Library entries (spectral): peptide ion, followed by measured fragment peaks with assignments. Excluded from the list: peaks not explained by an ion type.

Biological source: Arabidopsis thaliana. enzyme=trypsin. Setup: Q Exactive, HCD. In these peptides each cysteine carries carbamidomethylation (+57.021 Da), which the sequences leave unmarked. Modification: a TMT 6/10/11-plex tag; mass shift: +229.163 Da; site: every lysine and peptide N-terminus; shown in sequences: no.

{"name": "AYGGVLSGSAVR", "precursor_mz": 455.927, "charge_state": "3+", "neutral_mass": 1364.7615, "ions": {"136.076": [31, "Imm-Y"], "145.061": [29, "SG internal"], "158.092": [77, "y1-NH3"], "173.127": [25, "LS-CO internal"], "175.119": [333, "y1"], "201.122": [26, "LS internal"], "214.082": [28, "SGS-H2O internal"], "230.170": [167, "tag ion"], "232.092": [27, "SGS internal"], "257.160": [76, "y2-NH3"], "273.212": [62, "a1"], "274.187": [59, "y2"], "301.207": [226, "b1"], "303.128": [42, "SGSA internal"], "345.225": [45, "y3"], "432.257": [92, "y4"], "464.271": [70, "b2"], "489.277": [319, "y5"], "521.292": [167, "b3"], "550.321": [137, "a4"], "558.300": [61, "y6-H2O"], "576.310": [726, "y6"], "578.313": [999, "b4"], "649.387": [433, "a5"], "671.386": [45, "y7-H2O"], "677.382": [573, "b5"], "689.394": [158, "y7"], "790.461": [42, "b6"]}}
Confidence: 99%